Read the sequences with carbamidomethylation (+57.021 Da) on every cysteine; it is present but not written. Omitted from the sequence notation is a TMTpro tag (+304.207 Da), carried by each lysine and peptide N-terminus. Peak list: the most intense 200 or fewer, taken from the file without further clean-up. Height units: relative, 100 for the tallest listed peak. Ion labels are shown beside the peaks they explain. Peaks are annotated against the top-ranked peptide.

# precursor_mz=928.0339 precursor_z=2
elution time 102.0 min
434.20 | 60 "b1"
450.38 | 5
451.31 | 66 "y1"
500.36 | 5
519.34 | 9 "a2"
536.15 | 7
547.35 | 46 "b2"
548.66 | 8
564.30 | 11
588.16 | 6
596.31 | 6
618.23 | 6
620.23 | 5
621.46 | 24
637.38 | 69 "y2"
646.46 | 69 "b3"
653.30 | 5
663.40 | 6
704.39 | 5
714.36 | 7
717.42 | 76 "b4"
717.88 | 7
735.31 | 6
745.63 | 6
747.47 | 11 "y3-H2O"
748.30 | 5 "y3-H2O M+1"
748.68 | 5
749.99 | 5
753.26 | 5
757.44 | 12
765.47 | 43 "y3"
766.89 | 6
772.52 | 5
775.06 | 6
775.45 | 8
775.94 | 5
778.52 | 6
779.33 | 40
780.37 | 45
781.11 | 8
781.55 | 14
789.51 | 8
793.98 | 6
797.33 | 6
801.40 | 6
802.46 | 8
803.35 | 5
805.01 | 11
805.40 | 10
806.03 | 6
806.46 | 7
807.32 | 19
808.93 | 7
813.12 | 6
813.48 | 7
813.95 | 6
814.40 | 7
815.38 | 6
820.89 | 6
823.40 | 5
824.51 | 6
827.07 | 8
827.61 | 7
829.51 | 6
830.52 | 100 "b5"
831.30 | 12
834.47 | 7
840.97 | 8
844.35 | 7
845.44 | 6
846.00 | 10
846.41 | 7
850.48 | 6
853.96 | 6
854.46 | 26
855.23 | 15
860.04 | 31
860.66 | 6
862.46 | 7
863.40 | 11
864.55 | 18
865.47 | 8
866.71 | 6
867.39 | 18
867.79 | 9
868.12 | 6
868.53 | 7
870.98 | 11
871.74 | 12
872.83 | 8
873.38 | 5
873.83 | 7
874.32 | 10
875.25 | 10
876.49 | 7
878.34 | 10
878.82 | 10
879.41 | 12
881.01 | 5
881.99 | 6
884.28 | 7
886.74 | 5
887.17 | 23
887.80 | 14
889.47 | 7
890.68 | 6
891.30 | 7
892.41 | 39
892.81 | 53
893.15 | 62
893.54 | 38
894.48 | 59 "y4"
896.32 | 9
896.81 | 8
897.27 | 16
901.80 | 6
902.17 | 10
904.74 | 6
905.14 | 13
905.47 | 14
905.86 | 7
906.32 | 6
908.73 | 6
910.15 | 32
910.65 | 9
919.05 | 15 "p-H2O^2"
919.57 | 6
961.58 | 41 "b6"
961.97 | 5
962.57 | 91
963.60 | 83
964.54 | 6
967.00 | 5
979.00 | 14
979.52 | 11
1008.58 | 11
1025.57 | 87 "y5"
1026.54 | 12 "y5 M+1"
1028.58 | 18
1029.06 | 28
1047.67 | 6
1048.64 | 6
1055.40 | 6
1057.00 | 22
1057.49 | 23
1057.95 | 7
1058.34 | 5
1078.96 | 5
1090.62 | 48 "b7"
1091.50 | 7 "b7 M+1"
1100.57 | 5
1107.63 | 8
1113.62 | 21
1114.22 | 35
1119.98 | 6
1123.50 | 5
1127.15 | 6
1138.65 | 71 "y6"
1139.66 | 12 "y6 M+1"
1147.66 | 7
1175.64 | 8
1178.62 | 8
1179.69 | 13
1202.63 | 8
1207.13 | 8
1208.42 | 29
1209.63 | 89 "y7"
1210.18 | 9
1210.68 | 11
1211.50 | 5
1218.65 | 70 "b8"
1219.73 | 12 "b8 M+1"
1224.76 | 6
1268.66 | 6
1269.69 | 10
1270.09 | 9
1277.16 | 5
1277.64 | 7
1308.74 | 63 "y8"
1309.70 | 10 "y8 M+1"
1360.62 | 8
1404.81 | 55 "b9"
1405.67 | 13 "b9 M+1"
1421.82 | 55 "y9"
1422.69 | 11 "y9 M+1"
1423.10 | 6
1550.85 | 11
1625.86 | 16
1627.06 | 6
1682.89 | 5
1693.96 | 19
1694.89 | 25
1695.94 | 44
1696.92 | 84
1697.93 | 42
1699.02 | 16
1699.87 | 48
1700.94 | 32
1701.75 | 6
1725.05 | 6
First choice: EIVALMEQWK, probability 99%
Elemental formula: C73[13C]14H141N15[15N]4O22S
Theoretical neutral mass: 1854.0570 Da
Matched intensity: 37%
Bond coverage: 9 of 9
Precursor neutral mass: 1854.053 Da

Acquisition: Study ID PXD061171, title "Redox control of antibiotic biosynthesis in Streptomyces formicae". organism=Streptomyces formicae. Recorded for this sample: material: whole-cell biomass; medium: SFM agar; time: 5 days growth. The sample was digested using trypsin. Mass spectrometer: Orbitrap Eclipse. Fragmentation method: CID. Fragment m/z values are accurate only to about 0.5.